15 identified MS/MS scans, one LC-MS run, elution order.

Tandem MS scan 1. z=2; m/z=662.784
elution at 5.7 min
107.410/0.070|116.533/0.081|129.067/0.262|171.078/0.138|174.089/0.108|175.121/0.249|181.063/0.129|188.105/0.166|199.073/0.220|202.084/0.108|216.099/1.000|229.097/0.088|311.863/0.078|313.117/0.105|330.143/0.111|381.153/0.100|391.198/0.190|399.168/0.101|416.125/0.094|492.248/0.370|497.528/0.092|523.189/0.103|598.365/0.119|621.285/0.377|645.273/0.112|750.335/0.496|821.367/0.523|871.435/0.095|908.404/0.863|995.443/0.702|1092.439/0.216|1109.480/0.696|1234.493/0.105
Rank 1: TNNSSAEETSER
Conf.: 99%
Close rivals: n/a
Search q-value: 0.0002
Protein match: Protein MULTIPLE CHLOROPLAST DIVISION SITE 1 (AXG93_3242s1170, A0A176WJG0)
Marked peaks: 174.089 [int NS-28], 175.121 [y(1)], 188.105 [a(2)], 199.073 [b(2)-17], 202.084 [int NS], 216.099 [b(2)], 229.097 [int NN], 313.117 [b(3)-17], 330.143 [b(3)], 391.198 [y(3)], 399.168 [b(4)-18], 492.248 [y(4)], 621.285 [y(5)], 750.335 [y(6)], 821.367 [y(7)], 908.404 [y(8)], 995.443 [y(9)], 1092.439 [y(10)-17], 1109.480 [y(10)]

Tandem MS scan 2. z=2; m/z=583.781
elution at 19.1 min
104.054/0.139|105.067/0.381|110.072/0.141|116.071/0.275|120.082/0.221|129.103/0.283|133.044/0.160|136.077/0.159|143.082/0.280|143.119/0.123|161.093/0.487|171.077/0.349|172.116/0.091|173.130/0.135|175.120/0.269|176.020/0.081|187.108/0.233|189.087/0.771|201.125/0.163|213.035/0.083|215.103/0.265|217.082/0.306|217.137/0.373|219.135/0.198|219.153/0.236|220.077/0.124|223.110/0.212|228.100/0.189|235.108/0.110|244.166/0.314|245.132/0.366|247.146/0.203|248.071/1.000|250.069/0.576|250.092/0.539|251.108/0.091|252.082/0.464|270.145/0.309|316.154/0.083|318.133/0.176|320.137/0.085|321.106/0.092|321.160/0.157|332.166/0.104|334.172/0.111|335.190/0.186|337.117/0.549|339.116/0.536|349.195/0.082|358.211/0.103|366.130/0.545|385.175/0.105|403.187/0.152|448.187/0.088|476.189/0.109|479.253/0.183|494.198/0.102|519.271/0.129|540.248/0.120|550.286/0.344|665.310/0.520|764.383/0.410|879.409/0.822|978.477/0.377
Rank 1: STVDVDAGSSTK
Conf.: 99%
Close rivals: n/a
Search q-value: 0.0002
Marked peaks: 129.103 [y(1)-18], 161.093 [a(2)], 171.077 [b(2)-18], 189.087 [b(2)], 270.145 [b(3)-18], 316.154 [int TVD], 335.190 [y(3)], 385.175 [b(4)-18], 403.187 [b(4)], 479.253 [y(5)], 550.286 [y(6)], 665.310 [y(7)], 764.383 [y(8)], 879.409 [y(9)], 978.477 [y(10)]

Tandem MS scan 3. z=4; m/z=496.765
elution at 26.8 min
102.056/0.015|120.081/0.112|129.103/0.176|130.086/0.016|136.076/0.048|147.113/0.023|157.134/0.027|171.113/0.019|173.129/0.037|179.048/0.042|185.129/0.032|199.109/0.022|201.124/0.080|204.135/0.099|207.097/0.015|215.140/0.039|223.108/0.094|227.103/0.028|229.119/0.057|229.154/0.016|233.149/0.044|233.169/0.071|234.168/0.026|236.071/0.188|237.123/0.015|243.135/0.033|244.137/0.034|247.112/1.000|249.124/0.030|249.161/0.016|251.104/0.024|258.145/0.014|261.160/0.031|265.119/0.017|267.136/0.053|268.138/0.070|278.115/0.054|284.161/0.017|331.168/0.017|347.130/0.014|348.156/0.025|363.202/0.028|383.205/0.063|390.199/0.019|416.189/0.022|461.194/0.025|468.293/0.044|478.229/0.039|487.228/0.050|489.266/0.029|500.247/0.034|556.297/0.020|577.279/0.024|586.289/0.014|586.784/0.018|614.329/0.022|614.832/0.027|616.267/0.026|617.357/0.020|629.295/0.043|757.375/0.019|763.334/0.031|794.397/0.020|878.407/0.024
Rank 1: RDVEEKPESTPVKVADGK
Conf.: 90%
Close rivals: n/a
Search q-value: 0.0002
Marked peaks: 102.056 [imm E], 129.103 [y(1)-18], 130.086 [y(1)-17], 147.113 [y(1)], 204.135 [y(2)], 244.137 [a(2)], 390.199 [y(4)], 489.266 [y(5)], 500.247 [b(4)], 577.279 [b(10)-18^2+], 586.289 [b(10)^2+], 614.329 [y(12)^2+], 614.832 [y(12)^2+ M+1], 617.357 [y(6)], 629.295 [b(5)], 757.375 [b(6)]

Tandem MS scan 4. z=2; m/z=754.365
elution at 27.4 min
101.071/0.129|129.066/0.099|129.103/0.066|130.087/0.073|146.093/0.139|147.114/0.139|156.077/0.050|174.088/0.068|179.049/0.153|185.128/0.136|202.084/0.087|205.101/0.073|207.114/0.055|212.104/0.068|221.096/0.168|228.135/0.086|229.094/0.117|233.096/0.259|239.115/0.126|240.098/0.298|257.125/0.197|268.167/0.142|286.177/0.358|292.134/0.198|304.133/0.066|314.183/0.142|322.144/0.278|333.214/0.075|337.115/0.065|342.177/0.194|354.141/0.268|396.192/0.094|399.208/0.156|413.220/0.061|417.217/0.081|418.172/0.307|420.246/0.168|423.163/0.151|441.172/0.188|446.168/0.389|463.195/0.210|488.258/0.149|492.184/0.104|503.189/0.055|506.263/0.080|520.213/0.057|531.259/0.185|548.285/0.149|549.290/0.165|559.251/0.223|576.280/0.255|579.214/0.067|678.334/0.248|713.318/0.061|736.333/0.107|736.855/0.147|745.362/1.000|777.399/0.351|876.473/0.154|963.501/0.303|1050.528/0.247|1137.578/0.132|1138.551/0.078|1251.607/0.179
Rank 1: QQNSSSVVEESSVK
Conf.: 99%
Close rivals: n/a
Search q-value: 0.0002
Marked peaks: 101.071 [a(1)], 129.103 [y(1)-18], 130.087 [y(1)-17], 147.114 [y(1)], 174.088 [int NS-28], 202.084 [int NS], 239.115 [b(2)-18], 240.098 [b(2)-17], 257.125 [b(2)], 268.167 [int SVV-18], 286.177 [int SVV], 333.214 [y(3)], 354.141 [b(3)-17], 420.246 [y(4)], 441.172 [b(4)-17], 549.290 [y(5)], 678.334 [y(6)], 713.318 [b(7)-18], 745.362 [prec-18^2+], 777.399 [y(7)], 876.473 [y(8)], 963.501 [y(9)], 1050.528 [y(10)], 1137.578 [y(11)], 1251.607 [y(12)]

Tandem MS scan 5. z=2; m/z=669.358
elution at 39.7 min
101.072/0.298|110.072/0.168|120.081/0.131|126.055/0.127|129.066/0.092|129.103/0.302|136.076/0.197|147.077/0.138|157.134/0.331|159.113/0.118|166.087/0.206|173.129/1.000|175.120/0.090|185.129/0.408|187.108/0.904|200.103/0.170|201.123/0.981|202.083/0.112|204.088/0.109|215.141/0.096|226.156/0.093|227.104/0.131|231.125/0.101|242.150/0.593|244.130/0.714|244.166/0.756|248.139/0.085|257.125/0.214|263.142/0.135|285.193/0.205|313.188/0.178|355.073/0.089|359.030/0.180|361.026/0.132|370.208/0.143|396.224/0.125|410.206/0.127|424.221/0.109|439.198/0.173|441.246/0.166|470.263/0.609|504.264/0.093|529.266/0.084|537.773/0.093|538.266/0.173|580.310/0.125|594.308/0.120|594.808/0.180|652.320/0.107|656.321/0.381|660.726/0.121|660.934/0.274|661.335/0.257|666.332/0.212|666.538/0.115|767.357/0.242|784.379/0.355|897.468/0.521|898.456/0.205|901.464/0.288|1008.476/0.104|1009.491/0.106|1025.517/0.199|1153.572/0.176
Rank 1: LAGAQLQGEPEPK
Conf.: 99%
Close rivals: n/a
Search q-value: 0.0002
Protein match: Uncharacterized protein (AXG93_4324s1290, A0A176W1P3)
Marked peaks: 101.072 [imm Q], 129.103 [y(1)-18], 157.134 [a(2)], 185.129 [b(2)], 200.103 [int AGA], 226.156 [y(2)-18], 242.150 [b(3)], 244.166 [y(2)], 257.125 [int GAQ], 285.193 [a(4)], 313.188 [b(4)], 370.208 [int QLQ], 424.221 [b(5)-17], 441.246 [b(5)], 470.263 [y(4)], 504.264 [y(9)-18^2+], 656.321 [y(6)], 767.357 [y(7)-17], 784.379 [y(7)], 897.468 [y(8)], 1025.517 [y(9)], 1153.572 [y(11)]

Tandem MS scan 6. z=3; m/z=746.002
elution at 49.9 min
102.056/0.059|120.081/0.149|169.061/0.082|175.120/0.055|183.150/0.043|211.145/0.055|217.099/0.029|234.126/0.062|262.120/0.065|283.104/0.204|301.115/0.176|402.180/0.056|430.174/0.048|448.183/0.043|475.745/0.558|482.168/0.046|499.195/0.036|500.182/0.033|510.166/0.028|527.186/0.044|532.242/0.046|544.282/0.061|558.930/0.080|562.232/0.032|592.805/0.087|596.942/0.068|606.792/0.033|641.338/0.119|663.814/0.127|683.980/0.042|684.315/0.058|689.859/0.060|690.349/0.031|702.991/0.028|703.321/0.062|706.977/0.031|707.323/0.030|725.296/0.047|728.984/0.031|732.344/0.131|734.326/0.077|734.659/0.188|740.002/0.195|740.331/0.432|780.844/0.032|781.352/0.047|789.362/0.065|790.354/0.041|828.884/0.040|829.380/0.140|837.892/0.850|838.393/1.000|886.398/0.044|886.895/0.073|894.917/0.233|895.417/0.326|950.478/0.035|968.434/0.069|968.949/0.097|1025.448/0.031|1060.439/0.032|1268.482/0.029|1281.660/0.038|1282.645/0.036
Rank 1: EGNFNPNHNFDNREAAFSR
Conf.: 99%
Close rivals: n/a
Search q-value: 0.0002
Marked peaks: 102.056 [a(1)], 120.081 [imm F], 169.061 [b(2)-18], 175.120 [y(1)], 234.126 [int NF-28], 262.120 [int NF], 283.104 [b(3)-18], 301.115 [b(3)], 430.174 [b(4)-18], 448.183 [b(4)], 475.745 [y(8)^2+], 562.232 [b(5)], 606.792 [y(10)^2+], 663.814 [y(11)^2+], 683.980 [y(17)^3+], 684.315 [y(17)^3+ M+1], 702.991 [y(18)^3+], 703.321 [y(18)^3+ M+1], 732.344 [y(12)^2+], 740.002 [prec-18^3+], 740.331 [prec-17^3+], 780.844 [y(13)-17^2+], 781.352 [y(13)-17^2+ M+1], 789.362 [y(13)^2+], 828.884 [y(14)-18^2+], 829.380 [y(14)-17^2+], 837.892 [y(14)^2+], 838.393 [y(14)^2+ M+1], 886.398 [y(15)-17^2+], 886.895 [y(15)-17^2+ M+1], 894.917 [y(15)^2+], 895.417 [y(15)^2+ M+1], 950.478 [y(8)], 968.434 [y(16)^2+]

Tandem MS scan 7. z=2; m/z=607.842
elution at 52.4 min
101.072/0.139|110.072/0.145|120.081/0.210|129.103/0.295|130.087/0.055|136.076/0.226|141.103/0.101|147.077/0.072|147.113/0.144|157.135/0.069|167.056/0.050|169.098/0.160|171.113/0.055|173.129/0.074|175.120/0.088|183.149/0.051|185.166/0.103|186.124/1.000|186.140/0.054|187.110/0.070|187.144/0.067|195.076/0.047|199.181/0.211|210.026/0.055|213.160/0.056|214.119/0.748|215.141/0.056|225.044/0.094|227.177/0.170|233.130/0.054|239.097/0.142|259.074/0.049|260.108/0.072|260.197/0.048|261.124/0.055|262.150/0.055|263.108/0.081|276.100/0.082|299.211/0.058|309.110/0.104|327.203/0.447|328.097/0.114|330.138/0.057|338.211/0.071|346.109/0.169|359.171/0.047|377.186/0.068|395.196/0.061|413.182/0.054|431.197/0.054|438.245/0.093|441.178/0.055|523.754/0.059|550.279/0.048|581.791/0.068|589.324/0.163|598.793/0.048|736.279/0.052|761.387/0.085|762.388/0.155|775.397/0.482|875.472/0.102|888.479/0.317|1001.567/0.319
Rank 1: NVLLGESNQLK
Conf.: 99%
Close rivals: n/a
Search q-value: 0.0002
Protein match: non-specific serine/threonine protein kinase (AXG93_2752s1760, A0A176VUW8)
Marked peaks: 101.072 [imm Q], 129.103 [y(1)-18], 130.087 [y(1)-17], 147.113 [y(1)], 171.113 [int LG], 185.166 [int VL-28], 186.124 [a(2)], 199.181 [int LL-28], 213.160 [int VL], 214.119 [b(2)], 227.177 [int LL], 260.197 [y(2)], 299.211 [a(3)], 327.203 [b(3)], 589.324 [y(5)], 775.397 [y(7)], 888.479 [y(8)], 1001.567 [y(9)]

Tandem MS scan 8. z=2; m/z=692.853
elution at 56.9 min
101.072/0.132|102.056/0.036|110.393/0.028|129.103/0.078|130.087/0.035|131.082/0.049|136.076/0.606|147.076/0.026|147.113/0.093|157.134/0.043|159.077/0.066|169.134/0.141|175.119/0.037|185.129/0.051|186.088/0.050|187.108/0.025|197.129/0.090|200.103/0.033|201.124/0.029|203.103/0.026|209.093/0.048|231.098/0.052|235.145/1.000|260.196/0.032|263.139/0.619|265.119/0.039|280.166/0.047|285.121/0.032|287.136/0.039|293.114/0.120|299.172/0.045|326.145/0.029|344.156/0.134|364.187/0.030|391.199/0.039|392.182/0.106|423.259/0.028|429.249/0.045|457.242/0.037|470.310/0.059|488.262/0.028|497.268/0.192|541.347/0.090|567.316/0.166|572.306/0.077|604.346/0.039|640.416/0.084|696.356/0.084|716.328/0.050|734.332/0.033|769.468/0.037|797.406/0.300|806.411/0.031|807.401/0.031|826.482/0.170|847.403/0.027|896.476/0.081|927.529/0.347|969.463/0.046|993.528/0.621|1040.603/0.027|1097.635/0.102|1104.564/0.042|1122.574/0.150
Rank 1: VYEPVTEGSYIK
Conf.: 99%
Close rivals: n/a
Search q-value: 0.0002
Marked peaks: 102.056 [imm E], 129.103 [y(1)-18], 130.087 [y(1)-17], 136.076 [imm Y], 147.113 [y(1)], 169.134 [int PV-28], 197.129 [int PV], 201.124 [int VT], 203.103 [int TE-28], 231.098 [int TE], 235.145 [a(2)], 260.196 [y(2)], 263.139 [b(2)], 265.119 [int YE-28], 293.114 [int YE], 364.187 [a(3)], 392.182 [b(3)], 423.259 [y(3)], 488.262 [y(9)-18^2+], 497.268 [y(9)^2+], 567.316 [y(5)], 696.356 [y(6)], 797.406 [y(7)], 896.476 [y(8)], 993.528 [y(9)], 1104.564 [y(10)-18], 1122.574 [y(10)]

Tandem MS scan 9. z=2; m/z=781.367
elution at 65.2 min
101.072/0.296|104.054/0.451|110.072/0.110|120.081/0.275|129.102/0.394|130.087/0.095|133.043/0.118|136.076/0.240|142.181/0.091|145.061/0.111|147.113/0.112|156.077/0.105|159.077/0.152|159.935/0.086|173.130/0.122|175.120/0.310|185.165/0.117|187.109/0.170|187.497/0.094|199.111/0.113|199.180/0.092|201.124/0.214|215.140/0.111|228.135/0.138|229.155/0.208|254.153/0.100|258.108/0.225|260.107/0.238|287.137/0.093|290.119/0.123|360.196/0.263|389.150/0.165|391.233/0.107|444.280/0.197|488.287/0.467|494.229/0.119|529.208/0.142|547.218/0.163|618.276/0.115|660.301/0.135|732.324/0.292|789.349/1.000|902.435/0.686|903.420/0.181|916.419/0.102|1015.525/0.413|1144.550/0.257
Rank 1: SAMQELLGNEEGQR
Conf.: 99%
Close rivals: n/a
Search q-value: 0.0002
Protein match: Elongation factor G, mitochondrial (Mp_1g01140, A0AAF6AK77)
Marked peaks: 101.072 [imm Q], 104.054 [imm M], 159.077 [b(2)], 175.120 [y(1)], 258.108 [int QE], 260.107 [int MQ], 290.119 [b(3)], 360.196 [y(3)], 389.150 [int MQE], 529.208 [b(5)-18], 547.218 [b(5)], 618.276 [y(5)], 660.301 [b(6)], 732.324 [y(6)], 789.349 [y(7)], 902.435 [y(8)], 1015.525 [y(9)], 1144.550 [y(10)]

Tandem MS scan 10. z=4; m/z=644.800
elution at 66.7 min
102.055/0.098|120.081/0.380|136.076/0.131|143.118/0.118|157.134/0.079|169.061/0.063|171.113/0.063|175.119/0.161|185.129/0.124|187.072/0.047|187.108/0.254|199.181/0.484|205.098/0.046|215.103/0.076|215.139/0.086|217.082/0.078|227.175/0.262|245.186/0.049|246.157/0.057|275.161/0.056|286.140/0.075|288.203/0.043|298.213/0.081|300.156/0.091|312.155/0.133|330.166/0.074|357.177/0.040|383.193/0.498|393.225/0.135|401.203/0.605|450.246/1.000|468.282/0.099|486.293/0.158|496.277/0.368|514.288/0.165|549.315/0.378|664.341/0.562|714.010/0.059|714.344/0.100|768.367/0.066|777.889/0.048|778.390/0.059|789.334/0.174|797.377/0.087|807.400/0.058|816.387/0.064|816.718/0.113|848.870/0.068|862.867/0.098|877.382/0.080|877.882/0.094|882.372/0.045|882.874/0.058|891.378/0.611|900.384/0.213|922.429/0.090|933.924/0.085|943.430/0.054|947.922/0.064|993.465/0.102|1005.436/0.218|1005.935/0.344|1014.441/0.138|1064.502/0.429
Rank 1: EGSYNREGEGSRESGFGIDVGFAR
Conf.: 99%
Close rivals: n/a
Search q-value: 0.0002
Marked peaks: 102.055 [a(1)], 120.081 [imm F], 136.076 [imm Y], 143.118 [int GI-28], 169.061 [b(2)-18], 171.113 [int GI], 175.119 [y(1)], 187.072 [b(2)], 187.108 [int DV-28], 205.098 [int GF], 215.103 [int DV], 217.082 [int ES], 246.157 [y(2)], 275.161 [y(5)^2+], 286.140 [int GID], 393.225 [y(3)], 450.246 [y(4)], 549.315 [y(5)], 664.341 [y(6)], 714.010 [y(20)^3+], 714.344 [y(20)^3+ M+1], 768.367 [y(21)^3+], 777.889 [y(15)^2+], 778.390 [y(15)^2+ M+1], 789.334 [b(15)-18^2+], 797.377 [y(22)^3+], 816.387 [y(23)^3+], 816.718 [y(23)^3+ M+1], 862.867 [b(16)-18^2+], 891.378 [b(17)-18^2+], 900.384 [b(17)^2+], 947.922 [b(18)-18^2+], 1005.436 [b(19)-18^2+], 1005.935 [b(19)-17^2+], 1014.441 [b(19)^2+]

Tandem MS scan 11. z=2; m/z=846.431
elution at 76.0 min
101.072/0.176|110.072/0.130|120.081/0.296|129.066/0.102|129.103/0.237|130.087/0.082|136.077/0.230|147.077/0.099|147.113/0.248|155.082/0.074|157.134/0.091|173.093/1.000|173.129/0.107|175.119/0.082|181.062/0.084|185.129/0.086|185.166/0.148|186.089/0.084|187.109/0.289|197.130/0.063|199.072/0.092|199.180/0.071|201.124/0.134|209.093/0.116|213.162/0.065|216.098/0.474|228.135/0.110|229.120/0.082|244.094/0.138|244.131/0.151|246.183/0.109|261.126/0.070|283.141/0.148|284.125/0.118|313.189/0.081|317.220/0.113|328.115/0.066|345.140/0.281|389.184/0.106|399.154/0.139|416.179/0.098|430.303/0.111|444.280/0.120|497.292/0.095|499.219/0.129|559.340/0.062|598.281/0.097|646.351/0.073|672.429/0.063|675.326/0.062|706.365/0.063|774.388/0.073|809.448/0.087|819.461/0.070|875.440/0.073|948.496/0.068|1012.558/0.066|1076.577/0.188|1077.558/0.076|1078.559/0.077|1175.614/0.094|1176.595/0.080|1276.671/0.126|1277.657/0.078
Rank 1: TNEATVQEM[+15.9949]LELAVK
Conf.: 99%
Close rivals: n/a
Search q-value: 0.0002
Protein match: MPN domain-containing protein (AXG93_1953s1060, A0A176VR65)
Marked peaks: 101.072 [imm Q], 129.103 [y(1)-18], 130.087 [y(1)-17], 147.113 [y(1)], 199.072 [b(2)-17], 216.098 [b(2)], 246.183 [y(2)], 317.220 [y(3)], 328.115 [b(3)-17], 345.140 [b(3)], 399.154 [b(4)-17], 416.179 [b(4)], 430.303 [y(4)], 499.219 [b(5)-18], 559.340 [y(5)], 598.281 [b(6)-18], 672.429 [y(6)], 819.461 [y(7)], 948.496 [y(8)], 1076.577 [y(9)], 1175.614 [y(10)], 1276.671 [y(11)]

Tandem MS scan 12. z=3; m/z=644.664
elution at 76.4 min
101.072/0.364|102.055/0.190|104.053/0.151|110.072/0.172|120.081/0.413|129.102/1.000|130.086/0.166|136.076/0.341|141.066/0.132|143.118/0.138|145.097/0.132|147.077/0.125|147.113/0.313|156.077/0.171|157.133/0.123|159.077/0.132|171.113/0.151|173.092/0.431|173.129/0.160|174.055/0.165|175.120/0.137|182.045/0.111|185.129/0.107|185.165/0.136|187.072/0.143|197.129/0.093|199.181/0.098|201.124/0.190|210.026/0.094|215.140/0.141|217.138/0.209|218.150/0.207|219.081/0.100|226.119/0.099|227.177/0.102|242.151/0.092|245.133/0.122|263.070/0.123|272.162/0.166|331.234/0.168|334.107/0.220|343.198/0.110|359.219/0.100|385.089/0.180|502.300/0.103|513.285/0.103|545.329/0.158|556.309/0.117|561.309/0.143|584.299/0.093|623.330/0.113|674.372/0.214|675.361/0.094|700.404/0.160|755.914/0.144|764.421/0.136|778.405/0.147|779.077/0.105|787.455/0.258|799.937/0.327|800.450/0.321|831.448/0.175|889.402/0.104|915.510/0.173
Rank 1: ADM[+15.9949]AENKIQQLEVDLAK
Conf.: 99%
Close rivals: n/a
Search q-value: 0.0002
Marked peaks: 101.072 [imm Q], 102.055 [imm E], 104.053 [imm M], 129.102 [y(1)-18], 130.086 [y(1)-17], 147.113 [y(1)], 159.077 [a(2)], 187.072 [b(2)], 201.124 [y(2)-17], 218.150 [y(2)], 331.234 [y(3)], 334.107 [b(3)], 513.285 [y(9)-18^2+], 545.329 [y(5)], 623.330 [prec-64^3+], 674.372 [y(6)], 755.914 [y(13)-17^2+], 764.421 [y(13)^2+], 787.455 [y(7)], 799.937 [y(14)^2+], 889.402 [b(8)], 915.510 [y(8)]

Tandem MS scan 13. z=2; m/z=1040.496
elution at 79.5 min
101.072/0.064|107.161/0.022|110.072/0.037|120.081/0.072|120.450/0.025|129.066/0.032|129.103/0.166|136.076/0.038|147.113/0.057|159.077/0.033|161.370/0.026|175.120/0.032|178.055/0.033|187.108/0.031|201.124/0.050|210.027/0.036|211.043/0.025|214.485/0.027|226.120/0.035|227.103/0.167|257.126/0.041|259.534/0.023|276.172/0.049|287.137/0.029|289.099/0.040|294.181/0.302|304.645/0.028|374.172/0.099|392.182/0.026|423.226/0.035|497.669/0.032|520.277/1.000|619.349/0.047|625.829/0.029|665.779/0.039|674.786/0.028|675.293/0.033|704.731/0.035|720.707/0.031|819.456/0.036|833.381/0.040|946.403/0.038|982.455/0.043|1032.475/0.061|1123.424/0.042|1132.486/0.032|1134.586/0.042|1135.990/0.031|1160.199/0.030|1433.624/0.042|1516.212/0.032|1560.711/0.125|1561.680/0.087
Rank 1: SAQQC[+57.0215]QDKWESLVPEFK
Conf.: 99%
Close rivals: n/a
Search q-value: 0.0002
Marked peaks: 101.072 [imm Q], 120.081 [imm F], 129.103 [y(1)-18], 147.113 [y(1)], 159.077 [b(2)], 201.124 [int SL], 227.103 [int PE], 257.126 [int QQ], 276.172 [y(2)-18], 287.137 [b(3)], 289.099 [int QC[+57.0215]], 294.181 [y(2)], 374.172 [int PEF], 423.226 [y(3)], 520.277 [y(4)], 619.349 [y(5)], 665.779 [b(11)-18^2+], 674.786 [b(11)^2+], 675.293 [b(11)^2+ M+1], 819.456 [y(7)], 946.403 [b(8)], 1132.486 [b(9)], 1134.586 [y(9)], 1560.711 [b(13)]

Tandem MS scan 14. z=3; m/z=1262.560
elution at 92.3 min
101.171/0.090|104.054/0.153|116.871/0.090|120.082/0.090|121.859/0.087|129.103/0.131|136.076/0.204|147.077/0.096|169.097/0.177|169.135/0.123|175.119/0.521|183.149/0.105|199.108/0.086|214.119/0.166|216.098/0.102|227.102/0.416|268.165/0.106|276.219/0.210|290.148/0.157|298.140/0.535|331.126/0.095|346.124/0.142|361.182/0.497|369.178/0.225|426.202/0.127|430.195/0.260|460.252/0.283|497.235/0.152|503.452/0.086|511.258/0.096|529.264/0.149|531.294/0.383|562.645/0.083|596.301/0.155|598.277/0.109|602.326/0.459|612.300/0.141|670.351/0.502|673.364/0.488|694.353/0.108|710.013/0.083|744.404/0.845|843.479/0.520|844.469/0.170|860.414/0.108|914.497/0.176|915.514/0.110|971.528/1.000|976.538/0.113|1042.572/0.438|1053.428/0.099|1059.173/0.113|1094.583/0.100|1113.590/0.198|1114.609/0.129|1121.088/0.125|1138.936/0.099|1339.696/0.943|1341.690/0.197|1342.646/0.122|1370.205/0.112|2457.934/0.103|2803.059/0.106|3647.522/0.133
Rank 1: VNTDVSLMDGDTYLDSDETEDMPEAAGAVAAAAVADR
Conf.: 99%
Close rivals: n/a
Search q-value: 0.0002
Protein match: CBM20 domain-containing protein (Mp_6g15850, A0AAF6BSI0)
Marked peaks: 104.054 [imm M], 136.076 [imm Y], 175.119 [y(1)], 199.108 [int PE-28], 214.119 [b(2)], 216.098 [int NT], 227.102 [int PE], 290.148 [y(2)], 298.140 [b(3)-17], 331.126 [int NTD], 346.124 [int DET], 361.182 [y(3)], 369.178 [int PEAA], 426.202 [int PEAAG], 430.195 [b(4)], 460.252 [y(4)], 497.235 [int PEAAGA], 511.258 [b(5)-18], 529.264 [b(5)], 531.294 [y(5)], 598.277 [b(6)-18], 602.326 [y(6)], 670.351 [y(15)^2+], 673.364 [y(7)], 744.404 [y(8)], 843.479 [y(9)], 860.414 [b(8)], 914.497 [y(10)], 971.528 [y(11)], 1042.572 [y(12)], 1113.590 [y(13)], 1339.696 [y(15)]

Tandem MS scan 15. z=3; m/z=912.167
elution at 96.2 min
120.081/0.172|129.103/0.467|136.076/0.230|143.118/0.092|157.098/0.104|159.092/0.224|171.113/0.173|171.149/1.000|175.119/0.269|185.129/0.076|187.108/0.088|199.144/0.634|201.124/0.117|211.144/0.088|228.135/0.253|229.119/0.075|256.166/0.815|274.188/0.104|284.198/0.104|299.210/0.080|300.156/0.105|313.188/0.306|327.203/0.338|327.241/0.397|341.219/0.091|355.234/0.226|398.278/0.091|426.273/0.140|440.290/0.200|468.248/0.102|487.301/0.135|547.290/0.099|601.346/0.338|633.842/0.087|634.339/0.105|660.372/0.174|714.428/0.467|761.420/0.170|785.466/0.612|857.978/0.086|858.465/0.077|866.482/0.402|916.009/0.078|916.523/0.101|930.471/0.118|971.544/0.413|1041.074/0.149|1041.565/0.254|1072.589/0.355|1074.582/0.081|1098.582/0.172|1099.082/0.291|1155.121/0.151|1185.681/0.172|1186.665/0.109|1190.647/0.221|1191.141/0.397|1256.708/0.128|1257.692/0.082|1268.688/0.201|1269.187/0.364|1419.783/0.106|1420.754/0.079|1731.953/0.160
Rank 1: VVGVALDYSVPSKYALTWALNNVVR
Conf.: 99%
Close rivals: n/a
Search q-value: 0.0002
Protein match: UspA domain-containing protein (AXG93_3817s1360, A0A176W1T9)
Marked peaks: 129.103 [int VG-28], 136.076 [imm Y], 143.118 [int VA-28], 157.098 [int VG], 159.092 [imm W], 171.113 [int VA], 171.149 [a(2)], 175.119 [y(1)], 185.129 [int AL], 187.108 [int SV], 199.144 [b(2)], 201.124 [int LD-28], 228.135 [int LN], 229.119 [int LD], 256.166 [b(3)], 274.188 [y(2)], 284.198 [int VAL], 300.156 [int ALD], 313.188 [int PSK], 327.203 [int VGVA], 327.241 [a(4)], 341.219 [int GVAL], 355.234 [b(4)], 398.278 [a(5)], 426.273 [b(5)], 487.301 [y(4)], 547.290 [int PSKYA], 601.346 [y(5)], 660.372 [int PSKYAL], 714.428 [y(6)], 785.466 [y(7)], 857.978 [y(15)-17^2+], 866.482 [y(15)^2+], 916.009 [y(16)^2+], 971.544 [y(8)], 1041.074 [y(18)^2+], 1072.589 [y(9)], 1098.582 [y(19)^2+], 1099.082 [y(19)^2+ M+1], 1155.121 [y(20)^2+], 1185.681 [y(10)], 1190.647 [y(21)^2+], 1191.141 [y(21)^2+ M+1], 1256.708 [y(11)], 1268.688 [y(23)^2+], 1269.187 [y(23)^2+ M+1], 1419.783 [y(12)], 1731.953 [y(15)]

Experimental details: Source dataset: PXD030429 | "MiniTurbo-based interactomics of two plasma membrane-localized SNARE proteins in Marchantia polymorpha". Sampled organism(s): Marchantia polymorpha. Peptides were produced with trypsin as the protease. Fragmentation by HCD; spectra measured on Q Exactive.